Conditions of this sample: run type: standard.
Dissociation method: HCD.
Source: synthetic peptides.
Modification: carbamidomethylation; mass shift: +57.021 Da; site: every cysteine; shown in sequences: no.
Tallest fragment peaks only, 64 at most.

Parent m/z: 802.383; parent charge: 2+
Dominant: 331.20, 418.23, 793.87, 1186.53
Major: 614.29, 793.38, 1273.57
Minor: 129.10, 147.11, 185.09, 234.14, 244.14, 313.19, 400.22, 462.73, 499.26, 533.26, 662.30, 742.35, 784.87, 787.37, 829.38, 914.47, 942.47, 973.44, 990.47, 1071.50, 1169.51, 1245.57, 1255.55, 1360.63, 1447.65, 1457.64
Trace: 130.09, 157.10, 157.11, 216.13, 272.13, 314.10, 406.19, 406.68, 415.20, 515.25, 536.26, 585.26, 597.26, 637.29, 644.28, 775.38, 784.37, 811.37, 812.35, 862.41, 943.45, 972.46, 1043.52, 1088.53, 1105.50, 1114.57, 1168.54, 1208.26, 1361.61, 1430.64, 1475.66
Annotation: 147.11 is y1 +K, 234.14 is y2 +S, 331.20 is y3 +P, 418.23 is y4 +S, 533.26 is y5 +D, 662.30 is y6 +E, 775.38 is y7 +L, 862.41 is y8 +S, 990.47 is y9 +Q, 1105.50 is y10 +D, 1360.63 is y13 +PSA, 1447.65 is y14 +S, 244.14 is b2 +RS, 499.26 is b5 +PSA, 614.29 is b6 +D, 742.35 is b7 +Q, 829.38 is b8 +S, 415.20 is b8²⁺, 942.47 is b9 +L, 1071.50 is b10 +E, 536.26 is b10²⁺, 1186.53 is b11 +D, 1273.57 is b12 +S, 637.29 is b12²⁺, 1457.64 is b14 +PS, 129.10 is y1-H2O, 130.09 is y1-NH3, 216.13 is y2-H2O, 313.19 is y3-H2O, 400.22 is y4-H2O, 515.25 is y5-H2O, 644.28 is y6-H2O, 972.46 is y9-H2O, 973.44 is y9-NH3, 1245.57 is y12-H2O, 1430.64 is y14-NH3, 597.26 is b6-NH3, 811.37 is b8-H2O, 812.35 is b8-NH3, 406.19 is b8-H2O²⁺, 406.68 is b8-NH3²⁺, 462.73 is b9-H2O²⁺, 1168.54 is b11-H2O, 1169.51 is b11-NH3, 585.26 is b11-NH3²⁺, 1255.55 is b12-H2O, 914.47 is a9, 793.38 is prec-H2O²⁺, 793.87 is prec-NH3²⁺, 157.10 is internal-SP-CO, 185.09 is internal-SP, 272.13 is internal-SPS
Suggested sequence: RSPSADQSLEDSPSK 99%
Modified residues: none | Chemical formula: C64H106N20O28 | Matched intensity: 94% | Measured neutral mass: 1602.751 Da